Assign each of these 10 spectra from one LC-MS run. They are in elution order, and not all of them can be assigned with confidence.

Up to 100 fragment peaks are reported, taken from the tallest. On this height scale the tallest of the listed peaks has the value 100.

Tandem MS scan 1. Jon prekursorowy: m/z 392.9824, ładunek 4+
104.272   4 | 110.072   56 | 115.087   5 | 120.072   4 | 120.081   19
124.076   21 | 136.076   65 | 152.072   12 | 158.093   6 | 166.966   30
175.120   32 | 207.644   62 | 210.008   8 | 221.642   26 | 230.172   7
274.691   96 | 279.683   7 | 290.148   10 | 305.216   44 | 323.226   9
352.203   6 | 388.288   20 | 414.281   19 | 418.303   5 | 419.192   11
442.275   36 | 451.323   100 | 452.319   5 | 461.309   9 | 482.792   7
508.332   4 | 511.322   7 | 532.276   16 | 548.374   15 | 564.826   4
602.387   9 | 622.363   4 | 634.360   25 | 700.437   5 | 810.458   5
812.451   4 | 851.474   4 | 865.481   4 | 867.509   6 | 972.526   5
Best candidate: [TMTpro]-HYK[TMTpro]IEDR [0.95]
Precursor error: +2.4 ppm | Explained intensity: 38% | Species: Mus musculus
Fragment matches: 136.076 is imm(Y) | 110.072 is imm(H) | 305.216 is cleaved tag | 442.275 is b1 | 175.120 is y1 | 221.642 is b1^2+ | 414.281 is a1 | 532.276 is y4 | 419.192 is y3 | 290.148 is y2 | 482.792 is y5^2+ | 158.093 is y1-NH3

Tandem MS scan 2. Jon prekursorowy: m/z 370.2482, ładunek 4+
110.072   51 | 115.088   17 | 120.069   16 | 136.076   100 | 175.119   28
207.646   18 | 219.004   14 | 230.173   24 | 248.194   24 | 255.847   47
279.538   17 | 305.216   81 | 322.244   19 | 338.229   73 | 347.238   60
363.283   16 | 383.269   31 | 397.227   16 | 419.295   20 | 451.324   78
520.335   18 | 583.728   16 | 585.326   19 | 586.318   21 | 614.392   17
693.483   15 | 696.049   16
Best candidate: unknown

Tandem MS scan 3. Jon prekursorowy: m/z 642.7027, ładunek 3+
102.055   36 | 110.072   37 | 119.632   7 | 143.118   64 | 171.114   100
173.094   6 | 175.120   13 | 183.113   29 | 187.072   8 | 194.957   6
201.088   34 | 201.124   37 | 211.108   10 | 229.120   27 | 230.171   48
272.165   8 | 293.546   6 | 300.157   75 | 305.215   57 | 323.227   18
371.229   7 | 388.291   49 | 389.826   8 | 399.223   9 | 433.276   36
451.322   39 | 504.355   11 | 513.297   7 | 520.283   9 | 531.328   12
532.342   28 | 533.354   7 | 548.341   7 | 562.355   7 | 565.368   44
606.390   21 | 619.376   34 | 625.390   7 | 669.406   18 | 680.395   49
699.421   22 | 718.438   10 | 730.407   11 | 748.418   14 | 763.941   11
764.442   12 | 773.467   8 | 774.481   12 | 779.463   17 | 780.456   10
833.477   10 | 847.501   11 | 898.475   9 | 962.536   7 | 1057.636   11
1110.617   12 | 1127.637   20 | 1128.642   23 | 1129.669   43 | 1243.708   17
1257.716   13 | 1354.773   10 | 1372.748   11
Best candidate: unassigned

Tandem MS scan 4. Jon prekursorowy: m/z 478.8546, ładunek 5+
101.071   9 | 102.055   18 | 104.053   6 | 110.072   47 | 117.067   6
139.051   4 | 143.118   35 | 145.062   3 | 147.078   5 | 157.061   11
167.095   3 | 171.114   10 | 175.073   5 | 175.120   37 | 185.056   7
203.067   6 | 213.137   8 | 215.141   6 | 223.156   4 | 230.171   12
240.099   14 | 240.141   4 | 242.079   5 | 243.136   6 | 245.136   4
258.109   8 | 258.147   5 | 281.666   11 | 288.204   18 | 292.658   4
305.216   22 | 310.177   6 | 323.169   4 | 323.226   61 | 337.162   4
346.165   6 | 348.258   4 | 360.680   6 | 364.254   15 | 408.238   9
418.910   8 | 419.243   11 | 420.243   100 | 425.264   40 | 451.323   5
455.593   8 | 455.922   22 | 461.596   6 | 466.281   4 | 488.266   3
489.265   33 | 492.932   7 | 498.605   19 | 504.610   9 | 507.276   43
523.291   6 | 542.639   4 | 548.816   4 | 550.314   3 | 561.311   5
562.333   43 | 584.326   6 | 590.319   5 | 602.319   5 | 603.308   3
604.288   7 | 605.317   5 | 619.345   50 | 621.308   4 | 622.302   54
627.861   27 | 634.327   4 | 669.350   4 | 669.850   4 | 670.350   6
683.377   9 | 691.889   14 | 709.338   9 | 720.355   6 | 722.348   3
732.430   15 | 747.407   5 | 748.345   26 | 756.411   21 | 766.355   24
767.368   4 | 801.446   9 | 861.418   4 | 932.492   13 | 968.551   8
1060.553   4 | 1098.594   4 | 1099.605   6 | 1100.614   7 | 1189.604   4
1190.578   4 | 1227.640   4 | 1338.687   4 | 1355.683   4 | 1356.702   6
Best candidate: unidentified

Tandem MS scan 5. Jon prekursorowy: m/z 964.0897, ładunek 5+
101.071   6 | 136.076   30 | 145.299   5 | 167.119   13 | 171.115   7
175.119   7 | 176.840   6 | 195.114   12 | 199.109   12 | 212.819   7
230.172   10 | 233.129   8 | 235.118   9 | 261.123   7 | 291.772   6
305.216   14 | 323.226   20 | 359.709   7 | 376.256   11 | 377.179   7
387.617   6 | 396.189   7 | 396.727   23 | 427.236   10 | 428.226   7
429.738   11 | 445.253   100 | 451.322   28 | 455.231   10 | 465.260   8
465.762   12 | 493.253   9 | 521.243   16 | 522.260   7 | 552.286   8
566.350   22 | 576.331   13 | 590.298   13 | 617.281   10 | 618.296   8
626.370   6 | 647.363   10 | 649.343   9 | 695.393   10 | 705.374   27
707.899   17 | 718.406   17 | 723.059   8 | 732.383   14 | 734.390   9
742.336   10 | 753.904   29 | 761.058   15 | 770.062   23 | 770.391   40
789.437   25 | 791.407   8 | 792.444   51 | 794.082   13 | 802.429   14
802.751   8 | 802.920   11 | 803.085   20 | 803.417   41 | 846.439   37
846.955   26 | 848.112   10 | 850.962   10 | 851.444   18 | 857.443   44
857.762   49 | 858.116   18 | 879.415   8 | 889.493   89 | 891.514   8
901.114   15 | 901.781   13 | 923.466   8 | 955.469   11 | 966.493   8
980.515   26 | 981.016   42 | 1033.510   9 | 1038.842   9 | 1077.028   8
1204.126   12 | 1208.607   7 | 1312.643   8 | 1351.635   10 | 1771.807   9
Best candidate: not identified

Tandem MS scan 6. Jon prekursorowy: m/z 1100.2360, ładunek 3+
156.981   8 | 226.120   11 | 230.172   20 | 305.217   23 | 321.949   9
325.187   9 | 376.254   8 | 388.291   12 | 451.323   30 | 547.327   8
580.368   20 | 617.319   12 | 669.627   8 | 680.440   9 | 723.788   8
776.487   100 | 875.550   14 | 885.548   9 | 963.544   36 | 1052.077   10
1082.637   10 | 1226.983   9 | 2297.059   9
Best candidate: no reliable match

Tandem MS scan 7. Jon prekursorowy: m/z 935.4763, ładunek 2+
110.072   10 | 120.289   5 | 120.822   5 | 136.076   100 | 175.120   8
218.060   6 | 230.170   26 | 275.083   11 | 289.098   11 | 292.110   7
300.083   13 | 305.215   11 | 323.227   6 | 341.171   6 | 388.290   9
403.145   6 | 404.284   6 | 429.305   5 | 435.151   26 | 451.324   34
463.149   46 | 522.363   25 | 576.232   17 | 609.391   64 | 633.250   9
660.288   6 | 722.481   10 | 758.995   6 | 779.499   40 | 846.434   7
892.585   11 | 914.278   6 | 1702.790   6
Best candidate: no peptide assigned

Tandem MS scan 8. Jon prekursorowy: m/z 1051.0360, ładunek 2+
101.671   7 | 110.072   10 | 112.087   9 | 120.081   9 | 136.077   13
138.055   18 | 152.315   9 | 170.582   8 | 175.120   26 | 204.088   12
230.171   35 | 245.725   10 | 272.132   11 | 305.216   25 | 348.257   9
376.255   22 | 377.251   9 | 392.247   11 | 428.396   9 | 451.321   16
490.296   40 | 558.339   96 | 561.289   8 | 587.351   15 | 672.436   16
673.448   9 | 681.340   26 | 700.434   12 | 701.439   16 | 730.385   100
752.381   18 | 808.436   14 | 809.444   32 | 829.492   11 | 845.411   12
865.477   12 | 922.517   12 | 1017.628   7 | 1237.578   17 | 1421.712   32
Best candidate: [TMTpro]-SSSDALSASFNGDVLGNR [0.75]
Fragment matches: 730.385 is y7 | 558.339 is y5 | 681.340 is b4 | 175.120 is y1 | 305.216 is cleaved tag | 752.381 is b5 | 392.247 is b1 | 272.132 is y2-NH3 | 120.081 is imm(F) | 112.087 is imm(R-NH3)

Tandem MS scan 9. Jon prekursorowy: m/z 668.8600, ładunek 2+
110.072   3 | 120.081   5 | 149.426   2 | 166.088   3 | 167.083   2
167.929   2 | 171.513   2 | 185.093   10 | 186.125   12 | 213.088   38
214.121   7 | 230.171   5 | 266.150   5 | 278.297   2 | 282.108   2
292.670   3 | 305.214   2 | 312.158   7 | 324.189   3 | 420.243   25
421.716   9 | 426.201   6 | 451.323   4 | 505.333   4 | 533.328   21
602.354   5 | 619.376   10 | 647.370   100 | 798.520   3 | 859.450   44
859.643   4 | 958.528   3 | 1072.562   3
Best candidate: no confident match

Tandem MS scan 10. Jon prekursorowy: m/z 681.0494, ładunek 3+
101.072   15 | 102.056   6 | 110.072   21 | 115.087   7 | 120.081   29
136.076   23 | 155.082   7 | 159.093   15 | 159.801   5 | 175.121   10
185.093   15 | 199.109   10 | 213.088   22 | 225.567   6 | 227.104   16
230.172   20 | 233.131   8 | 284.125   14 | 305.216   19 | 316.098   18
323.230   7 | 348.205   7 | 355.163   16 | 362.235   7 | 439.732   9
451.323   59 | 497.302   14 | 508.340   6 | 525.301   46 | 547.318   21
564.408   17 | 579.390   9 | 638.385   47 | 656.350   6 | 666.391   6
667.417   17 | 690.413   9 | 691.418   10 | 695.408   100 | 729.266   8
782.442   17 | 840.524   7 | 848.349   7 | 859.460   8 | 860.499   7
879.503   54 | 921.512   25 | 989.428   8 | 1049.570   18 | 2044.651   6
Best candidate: unidentified

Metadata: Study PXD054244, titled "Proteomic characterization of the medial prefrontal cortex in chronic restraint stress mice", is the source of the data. Taxonomy: Mus musculus. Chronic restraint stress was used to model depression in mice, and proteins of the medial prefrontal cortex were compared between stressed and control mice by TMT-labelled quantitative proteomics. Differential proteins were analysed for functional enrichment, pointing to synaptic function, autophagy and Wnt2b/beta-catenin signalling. The sample: material: medial prefrontal cortex. The digesting enzyme was trypsin. Instrument: Orbitrap Fusion Lumos.